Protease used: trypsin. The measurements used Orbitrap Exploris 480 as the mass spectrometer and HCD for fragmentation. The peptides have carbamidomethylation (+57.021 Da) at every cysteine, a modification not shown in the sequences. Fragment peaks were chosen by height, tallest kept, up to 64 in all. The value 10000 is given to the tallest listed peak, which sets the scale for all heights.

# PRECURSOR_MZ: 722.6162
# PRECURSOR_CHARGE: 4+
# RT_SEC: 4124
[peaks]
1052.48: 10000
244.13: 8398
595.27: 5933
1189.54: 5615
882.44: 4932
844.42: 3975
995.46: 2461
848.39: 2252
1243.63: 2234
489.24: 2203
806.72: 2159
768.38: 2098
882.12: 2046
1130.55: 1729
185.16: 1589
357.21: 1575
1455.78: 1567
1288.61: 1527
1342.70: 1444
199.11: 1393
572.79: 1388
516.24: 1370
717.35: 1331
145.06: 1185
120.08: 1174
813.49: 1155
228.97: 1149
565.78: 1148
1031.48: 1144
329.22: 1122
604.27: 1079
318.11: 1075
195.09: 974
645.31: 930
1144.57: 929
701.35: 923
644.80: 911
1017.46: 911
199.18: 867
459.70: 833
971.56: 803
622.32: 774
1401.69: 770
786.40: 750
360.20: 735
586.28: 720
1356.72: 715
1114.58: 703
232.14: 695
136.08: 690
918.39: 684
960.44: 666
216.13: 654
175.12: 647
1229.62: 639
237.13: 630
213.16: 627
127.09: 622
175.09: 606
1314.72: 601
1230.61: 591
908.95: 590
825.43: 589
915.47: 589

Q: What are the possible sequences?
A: SGVILDDRAPYEAVLVHGFMLDEQGR
Probability correct: 0.99
Alternatives: n/a

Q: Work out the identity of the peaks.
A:
  120.08 Imm-F
  136.08 Imm-Y
  145.06 b2
  175.12 y1
  185.16 VI-CO internal
  195.09 HG internal
  213.16 VI internal
  216.13 a3
  232.14 y2
  237.13 VH internal
  244.13 b3
  329.22 a4
  357.21 b4
  360.20 y3
  489.24 y4
  586.28 y10-H2O^2
  595.27 y10^2
  604.27 y5
  644.80 y11^2
  645.31 y11^2+i
  701.35 y12^2
  717.35 y6
  768.38 y20^3
  786.40 y14^2
  806.72 y21^3
  844.42 y22^3
  848.39 y7
  882.12 y23^3
  882.44 y23^3+i
  995.46 y8
  1052.48 y9
  1189.54 y10
  1288.61 y11
  1401.69 y12

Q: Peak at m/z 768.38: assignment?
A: m/z 768.38 is y20^3: the last 20 residues (DRAPYEAVLVHGFMLDEQGR), charge 3+.